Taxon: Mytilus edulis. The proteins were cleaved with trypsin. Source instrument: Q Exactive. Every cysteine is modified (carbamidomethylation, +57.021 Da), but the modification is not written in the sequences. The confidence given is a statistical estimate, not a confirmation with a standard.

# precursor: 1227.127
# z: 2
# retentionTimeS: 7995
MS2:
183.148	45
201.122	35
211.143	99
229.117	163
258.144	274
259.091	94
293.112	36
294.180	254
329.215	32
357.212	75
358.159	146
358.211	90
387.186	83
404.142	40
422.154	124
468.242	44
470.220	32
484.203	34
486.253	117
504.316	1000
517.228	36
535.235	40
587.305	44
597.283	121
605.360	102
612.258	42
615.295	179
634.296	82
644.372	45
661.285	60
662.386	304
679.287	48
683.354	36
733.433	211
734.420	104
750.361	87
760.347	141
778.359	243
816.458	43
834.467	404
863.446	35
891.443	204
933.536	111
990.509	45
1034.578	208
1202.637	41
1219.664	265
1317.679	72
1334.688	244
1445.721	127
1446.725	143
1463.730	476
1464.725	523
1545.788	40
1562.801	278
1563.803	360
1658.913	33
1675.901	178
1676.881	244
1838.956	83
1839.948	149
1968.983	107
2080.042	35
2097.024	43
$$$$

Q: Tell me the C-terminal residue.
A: Residue: lysine (K).

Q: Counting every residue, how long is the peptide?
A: Length: 23 residues.

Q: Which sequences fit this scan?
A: SGIVEEYLVEDGQTVTAGTPLFK
Conf.: very strong

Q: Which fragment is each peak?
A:
183.15,internal-PL-CO
201.12,internal-TV
211.14,internal-PL
229.12,internal-VE
258.14,b3
259.09,internal-EE
293.11,internal-EY
294.18,y2
329.22,a4
357.21,b4
358.16,internal-VEE
358.21,internal-PLF
404.14,internal-EEY-H2O
422.15,internal-EEY
468.24,b5-H2O
486.25,b5
504.32,y4
535.24,internal-EEYL
587.31,a6
597.28,b6-H2O
605.36,y5
615.30,b6
644.37,y6-H2O
662.39,y6
750.36,a7
760.35,b7-H2O
778.36,b7
816.46,y8-H2O
834.47,y8
863.45,a8
891.44,b8
933.54,y9
990.51,b9
1034.58,y10
1202.64,y12-NH3
1219.66,y12
1334.69,y13
1445.72,y14-H2O
1446.73,y14-H2O M+1
1463.73,y14
1464.73,y14 M+1
1562.80,y15
1563.80,y15 M+1
1838.96,y17
1839.95,y17 M+1
2097.02,y19

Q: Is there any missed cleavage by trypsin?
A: None.

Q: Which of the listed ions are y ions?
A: y2, y4, y5, y6, y8, y9, y10, y12, y13, y14, y15, y17 and y19.

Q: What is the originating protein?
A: Dihydrolipoyllysine-residue succinyltransferase component of 2-oxoglutarate dehydrogenase complex, mitochondrial (MEDL_41700, A0A8S3TBG8), residues 133 to 155.

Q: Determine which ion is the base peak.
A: The ion observed at m/z 504.316 is y4. It represents the last 4 residues (PLFK), charge 1+.